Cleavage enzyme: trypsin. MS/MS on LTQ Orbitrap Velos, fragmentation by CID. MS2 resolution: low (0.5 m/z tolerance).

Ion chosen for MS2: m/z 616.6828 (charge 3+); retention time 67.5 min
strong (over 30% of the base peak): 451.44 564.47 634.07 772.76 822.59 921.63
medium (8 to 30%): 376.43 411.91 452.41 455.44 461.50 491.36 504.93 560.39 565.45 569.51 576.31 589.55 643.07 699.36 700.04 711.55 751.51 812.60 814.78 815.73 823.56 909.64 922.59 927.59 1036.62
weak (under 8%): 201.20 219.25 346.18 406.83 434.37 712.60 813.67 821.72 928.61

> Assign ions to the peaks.
451.44 -> y1 | 564.47 -> y2 | 711.55 -> y3 | 812.60 -> y4 | 406.83 -> y4²⁺ | 927.59 -> y5 | 434.37 -> b1 | 491.36 -> b2 | 751.51 -> b4 | 376.43 -> b4²⁺ | 822.59 -> b5 | 411.91 -> b5²⁺ | 921.63 -> b6 | 461.50 -> b6²⁺ | 1036.62 -> b7 | 569.51 -> b8²⁺ | 643.07 -> b9²⁺ | 455.44 -> y5-H2O²⁺ | 504.93 -> y6-H2O²⁺ | 560.39 -> b8-H2O²⁺ | 634.07 -> b9-H2O²⁺ | 452.41 -> y1 13C | 565.45 -> y2 13C | 712.60 -> y3 13C | 823.56 -> b5 13C | 922.59 -> b6 13C | 928.61 -> y5 13C

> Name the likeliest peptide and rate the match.
(+304.21)-EGIFAVDTM(+15.99)LK(+304.21)
Assignment confidence: firm

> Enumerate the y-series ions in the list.
y1, y2, y3, y4 and y5.

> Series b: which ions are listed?
b1, b2, b4, b5, b6, b7, b8 and b9.

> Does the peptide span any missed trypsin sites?
No, none.

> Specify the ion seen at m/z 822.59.
Peak m/z 822.59 -> b5: the first 5 residues (EGIFA), charge 1+.